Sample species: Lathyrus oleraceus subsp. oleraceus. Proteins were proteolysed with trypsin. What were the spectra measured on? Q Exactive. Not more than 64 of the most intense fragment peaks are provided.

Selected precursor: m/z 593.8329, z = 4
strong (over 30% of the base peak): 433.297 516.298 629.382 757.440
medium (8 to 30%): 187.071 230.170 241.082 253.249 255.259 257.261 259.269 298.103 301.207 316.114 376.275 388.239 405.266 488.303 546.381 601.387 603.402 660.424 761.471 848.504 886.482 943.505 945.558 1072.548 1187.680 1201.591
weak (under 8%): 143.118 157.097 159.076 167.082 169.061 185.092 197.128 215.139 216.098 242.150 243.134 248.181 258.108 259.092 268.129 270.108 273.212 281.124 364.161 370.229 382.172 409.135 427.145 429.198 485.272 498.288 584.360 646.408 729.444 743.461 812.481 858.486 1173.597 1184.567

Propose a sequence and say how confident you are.
[TMT6plex]-ASQLQEGEEILPSTGGIGK[TMT6plex] (prob. 99%)

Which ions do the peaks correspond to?
y2	433.30
b3	516.30
b4	629.38
b5	757.44
intact tag	230.17
y8	945.56
b9	1201.59
b6	886.48
y5	660.42
EG internal	187.07
b2	388.24
y1	376.28
a3	488.30
y4	603.40
EGE internal	316.11
EE-H2O internal	241.08
y3	546.38
a4	601.39
EGE-H2O internal	298.10
b1	301.21
b8	1072.55
y6	761.47
b7	943.51
y7	848.50
EE internal	259.09
PS-H2O internal	167.08
b3-H2O	498.29
TG internal	159.08
PS internal	185.09
a6	858.49
QE internal	258.11
a5	729.44
y6-H2O	743.46
PS-CO internal	157.10
EI-CO internal	215.14
SQ internal	216.10
a9	1173.60
EI internal	243.13
QL internal	242.15
b2-H2O	370.23
a1	273.21
EG-H2O internal	169.06
GEEI internal	429.20
b9-NH3	1184.57

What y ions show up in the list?
y1, y2, y3, y4, y5, y6, y7 and y8.

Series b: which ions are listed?
b1, b2, b3, b4, b5, b6, b7, b8 and b9.